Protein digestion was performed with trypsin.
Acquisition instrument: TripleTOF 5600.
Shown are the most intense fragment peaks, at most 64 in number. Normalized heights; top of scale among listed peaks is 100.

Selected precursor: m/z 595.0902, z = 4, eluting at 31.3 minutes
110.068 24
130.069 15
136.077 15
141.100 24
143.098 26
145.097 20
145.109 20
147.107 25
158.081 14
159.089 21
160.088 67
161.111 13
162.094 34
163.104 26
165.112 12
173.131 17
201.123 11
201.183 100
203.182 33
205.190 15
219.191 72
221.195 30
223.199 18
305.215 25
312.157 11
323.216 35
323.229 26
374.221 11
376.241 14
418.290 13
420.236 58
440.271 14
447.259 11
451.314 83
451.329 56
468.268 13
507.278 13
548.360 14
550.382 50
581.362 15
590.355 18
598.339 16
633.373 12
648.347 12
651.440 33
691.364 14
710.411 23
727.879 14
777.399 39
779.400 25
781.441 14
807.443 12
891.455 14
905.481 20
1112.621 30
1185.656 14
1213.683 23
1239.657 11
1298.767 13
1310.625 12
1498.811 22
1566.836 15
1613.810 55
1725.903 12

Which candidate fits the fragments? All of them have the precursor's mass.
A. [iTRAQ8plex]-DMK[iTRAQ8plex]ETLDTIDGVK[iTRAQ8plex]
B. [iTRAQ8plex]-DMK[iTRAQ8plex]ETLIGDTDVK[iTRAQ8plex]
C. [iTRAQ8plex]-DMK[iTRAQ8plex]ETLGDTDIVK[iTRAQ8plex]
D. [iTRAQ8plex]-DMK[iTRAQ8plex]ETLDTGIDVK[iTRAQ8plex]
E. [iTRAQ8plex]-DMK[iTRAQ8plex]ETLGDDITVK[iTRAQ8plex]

Answer: E, [iTRAQ8plex]-DMK[iTRAQ8plex]ETLGDDITVK[iTRAQ8plex]. Matched ions (b and y): 6 for A, 6 for B, 8 for C, 6 for D and 10 for E.

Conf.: secure
Marked peaks:
  420.236 b1
  440.271 y5 2+
  451.314 y1
  550.382 y2
  598.339 b5-H2O 2+
  633.373 y9 2+
  651.440 y3
  905.481 b11-H2O 2+
  1112.621 b4
  1213.683 b5
  1498.811 b8
  1613.810 b9